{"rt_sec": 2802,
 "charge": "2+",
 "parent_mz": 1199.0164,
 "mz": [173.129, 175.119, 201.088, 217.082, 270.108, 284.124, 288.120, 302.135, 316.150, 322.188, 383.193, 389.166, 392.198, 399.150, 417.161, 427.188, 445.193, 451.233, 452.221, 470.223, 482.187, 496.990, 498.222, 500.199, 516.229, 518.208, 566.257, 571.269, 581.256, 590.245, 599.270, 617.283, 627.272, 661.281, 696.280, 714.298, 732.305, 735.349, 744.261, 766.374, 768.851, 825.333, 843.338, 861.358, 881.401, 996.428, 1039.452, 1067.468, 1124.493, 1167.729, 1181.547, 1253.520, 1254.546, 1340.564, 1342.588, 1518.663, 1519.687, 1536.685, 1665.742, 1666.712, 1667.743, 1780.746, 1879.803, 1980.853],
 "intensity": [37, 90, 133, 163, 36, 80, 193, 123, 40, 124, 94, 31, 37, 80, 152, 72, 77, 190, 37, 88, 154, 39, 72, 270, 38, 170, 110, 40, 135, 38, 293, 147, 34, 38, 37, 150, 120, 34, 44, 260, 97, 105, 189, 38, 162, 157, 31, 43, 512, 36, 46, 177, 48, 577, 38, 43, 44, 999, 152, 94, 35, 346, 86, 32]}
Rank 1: SEAETVDEPVSEGADDSLDEFR (99%)
Modifications: none | Calculated monoisotopic mass: 2396.0139 Da | Cleavages seen: 18 of 21 | Organism: Homo sapiens | Residues the ladder does not order: S1-E2, P9-V10, S17-L18
Peak labels: y1 175.119 | internal-EA 201.088 | b2 217.082 | b3-H2O 270.108 | internal-AET-H2O 284.124 | b3 288.120 | internal-AET 302.135 | internal-TVD 316.150 | y2 322.188 | a4 389.166 | b4-H2O 399.150 | b4 417.161 | internal-ETVD 445.193 | y3 451.233 | internal-PVSEG 470.223 | b5-H2O 500.199 | b5 518.208 | y4 566.257 | b6-H2O 599.270 | b6 617.283 | y11^2 627.272 | b7-H2O 714.298 | b7 732.305 | y6 766.374 | y14^2 768.851 | b8-H2O 843.338 | b8 861.358 | y7 881.401 | y8 996.428 | b10-H2O 1039.452 | y9 1067.468 | y10 1124.493 | y11 1253.520 | y12 1340.564 | y14-H2O 1518.663 | y14 1536.685 | y15 1665.742 | y16 1780.746 | y17 1879.803 | y18 1980.853

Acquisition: In terms of species, the sample is from Homo sapiens. Digestion was done with trypsin. Fragmentation mode: HCD.